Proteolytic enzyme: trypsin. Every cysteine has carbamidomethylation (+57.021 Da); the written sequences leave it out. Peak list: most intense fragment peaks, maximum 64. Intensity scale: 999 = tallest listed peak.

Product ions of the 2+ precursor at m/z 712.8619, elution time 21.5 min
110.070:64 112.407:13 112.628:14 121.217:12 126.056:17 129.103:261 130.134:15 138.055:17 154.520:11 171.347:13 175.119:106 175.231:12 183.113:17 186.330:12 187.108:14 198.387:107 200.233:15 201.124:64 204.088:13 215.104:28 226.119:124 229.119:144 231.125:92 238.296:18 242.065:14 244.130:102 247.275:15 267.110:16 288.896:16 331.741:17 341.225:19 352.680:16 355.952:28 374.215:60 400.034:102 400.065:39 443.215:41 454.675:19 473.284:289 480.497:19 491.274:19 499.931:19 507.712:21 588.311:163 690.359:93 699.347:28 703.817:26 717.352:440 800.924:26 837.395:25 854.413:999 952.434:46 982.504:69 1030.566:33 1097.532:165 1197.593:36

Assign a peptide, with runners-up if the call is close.
IDVDKHEDVAQR
Conf.: 99%

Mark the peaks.
175.119 = y1, 374.215 = y3, 473.284 = y4, 588.311 = y5, 717.352 = y6, 854.413 = y7, 982.504 = y8, 1097.532 = y9, 229.119 = b2, 443.215 = b4, 952.434 = b8, 699.347 = y6-H2O, 690.359 = b6-H2O, 201.124 = a2, 187.108 = internal DV-CO, 215.104 = internal DV, 244.130 = internal DK, 267.110 = internal HE, 110.070 = imm. H

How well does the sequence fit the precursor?
The m/z calculates to 712.8601, so the error is +2.6 ppm.

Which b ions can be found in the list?
b2, b4 and b8.

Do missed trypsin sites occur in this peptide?
Cleavage did not occur after K5; the total is 1.

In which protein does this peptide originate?
Putative thioredoxin-like protein (G4VMK4), residues 64 to 75.